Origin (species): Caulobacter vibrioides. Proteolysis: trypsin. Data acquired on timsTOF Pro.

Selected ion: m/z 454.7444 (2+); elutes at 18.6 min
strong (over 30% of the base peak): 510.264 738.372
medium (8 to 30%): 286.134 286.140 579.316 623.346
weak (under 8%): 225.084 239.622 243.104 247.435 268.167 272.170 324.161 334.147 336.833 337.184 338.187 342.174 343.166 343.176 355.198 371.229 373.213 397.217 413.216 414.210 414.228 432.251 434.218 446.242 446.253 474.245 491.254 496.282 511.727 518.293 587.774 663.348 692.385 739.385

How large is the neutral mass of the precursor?
Taking the proton mass 1.00728 off the m/z and then multiplying by 2 gives 907.474 Da.

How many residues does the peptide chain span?
It contains 9 residues.

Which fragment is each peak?
243.104 y2, 286.140 b3, 324.161 y3-H2O, 342.174 y3, 355.198 internal PAVS, 413.216 y4, 496.282 b5, 510.264 y5, 623.346 y6, 738.372 y7

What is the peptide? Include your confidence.
  GLDIPAVSH | 0.99

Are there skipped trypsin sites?
No missed cleavages.

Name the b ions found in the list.
b3 and b5.

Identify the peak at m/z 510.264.
mz=510.264; ion=y5; description=the last 5 residues (PAVSH), charge 1+